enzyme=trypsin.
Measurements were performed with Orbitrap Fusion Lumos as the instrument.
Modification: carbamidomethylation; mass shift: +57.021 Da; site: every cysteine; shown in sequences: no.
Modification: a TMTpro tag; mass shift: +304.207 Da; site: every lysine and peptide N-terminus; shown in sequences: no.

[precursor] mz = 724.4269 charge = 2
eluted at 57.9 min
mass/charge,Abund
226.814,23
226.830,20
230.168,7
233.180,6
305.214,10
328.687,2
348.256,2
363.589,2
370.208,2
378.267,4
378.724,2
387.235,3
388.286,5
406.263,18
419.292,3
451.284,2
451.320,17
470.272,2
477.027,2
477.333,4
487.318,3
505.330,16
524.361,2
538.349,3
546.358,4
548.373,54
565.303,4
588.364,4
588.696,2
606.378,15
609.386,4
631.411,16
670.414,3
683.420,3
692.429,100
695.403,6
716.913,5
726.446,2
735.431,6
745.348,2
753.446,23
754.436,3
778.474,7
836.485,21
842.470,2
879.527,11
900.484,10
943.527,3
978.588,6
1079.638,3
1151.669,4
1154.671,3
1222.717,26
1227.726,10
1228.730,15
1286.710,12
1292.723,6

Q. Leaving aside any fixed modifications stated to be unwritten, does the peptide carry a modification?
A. Yes, it has oxidation on M5.

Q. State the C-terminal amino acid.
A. K, that is, lysine.

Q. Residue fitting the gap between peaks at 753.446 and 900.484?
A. The gap is 147.038, which matches methionine (M) with oxidation, residue mass 147.035.

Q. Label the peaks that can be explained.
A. 305.214 [cleaved tag], 378.267 [a(1)], 406.263 [b(1)], 451.320 [y(1)], 477.333 [a(2)], 487.318 [b(2)-H2O], 505.330 [b(2)], 548.373 [y(2)], 588.364 [b(3)-H2O], 606.378 [b(3)], 631.411 [y(3)-CH4SO], 692.429 [parent-CH4SO++], 695.403 [y(3)], 735.431 [b(4)-H2O], 753.446 [b(4)], 778.474 [y(4)-CH4SO], 836.485 [b(5)-CH4SO], 842.470 [y(4)], 879.527 [y(5)-CH4SO], 900.484 [b(5)], 943.527 [y(5)]

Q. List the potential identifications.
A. TVTFM[Oxidation]PK
Confidence: near certain

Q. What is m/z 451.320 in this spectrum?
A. The ion observed at m/z 451.320 is y(1). It represents the last residue (K), charge 1+.